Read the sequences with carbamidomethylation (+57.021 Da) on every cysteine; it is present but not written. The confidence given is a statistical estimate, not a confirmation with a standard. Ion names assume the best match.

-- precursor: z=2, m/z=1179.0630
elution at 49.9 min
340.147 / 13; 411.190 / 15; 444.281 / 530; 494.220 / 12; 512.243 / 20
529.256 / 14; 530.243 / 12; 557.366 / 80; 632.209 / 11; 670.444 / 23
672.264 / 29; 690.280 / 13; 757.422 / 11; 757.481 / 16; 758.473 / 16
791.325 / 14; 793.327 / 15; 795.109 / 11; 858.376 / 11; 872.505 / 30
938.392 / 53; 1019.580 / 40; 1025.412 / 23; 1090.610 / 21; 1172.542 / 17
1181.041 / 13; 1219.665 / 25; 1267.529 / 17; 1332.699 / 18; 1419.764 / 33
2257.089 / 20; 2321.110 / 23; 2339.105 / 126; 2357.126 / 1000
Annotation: y(4) at 444.281, y(5) at 557.366, y(6) at 670.444, y(7) at 757.481, y(8) at 872.505, y(9) at 1019.580, y(10) at 1090.610, y(12) at 1332.699, y(13) at 1419.764, b(5) at 530.243, b(6) at 690.280, b(7) at 791.325, b(8) at 938.392, b(9) at 1025.412, b(11) at 1267.529, b(3)-H2O at 340.147, b(4)-H2O at 411.190, b(5)-H2O at 512.243, b(6)-H2O at 672.264, precursor at 2357.126
Assignment: EIDATCTFSNQAFDSLIPSLK
Est. probability: 99%
Other possibilities: -
Chemical formula: C103H161N25O36S
Calculated mass: 2356.1257 Da
Precursor mass error: -6.0 ppm
Intensity explained: 86%
Cleavages seen: 12 of 20
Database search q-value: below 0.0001
Taxon: Escherichia coli

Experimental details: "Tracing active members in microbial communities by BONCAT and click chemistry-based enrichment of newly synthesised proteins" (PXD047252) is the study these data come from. The study's record names Saccharomyces cerevisiae and Escherichia coli str. K-12 substr. W3110. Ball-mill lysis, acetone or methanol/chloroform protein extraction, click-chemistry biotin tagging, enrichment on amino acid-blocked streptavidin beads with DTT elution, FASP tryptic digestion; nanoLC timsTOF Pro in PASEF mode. Sample details: extract: newly synthesised protein eluate (amino acid-blocked streptavidin beads). Protein digestion was performed with trypsin. Spectrometer: Bruker Daltonics timsTOF series.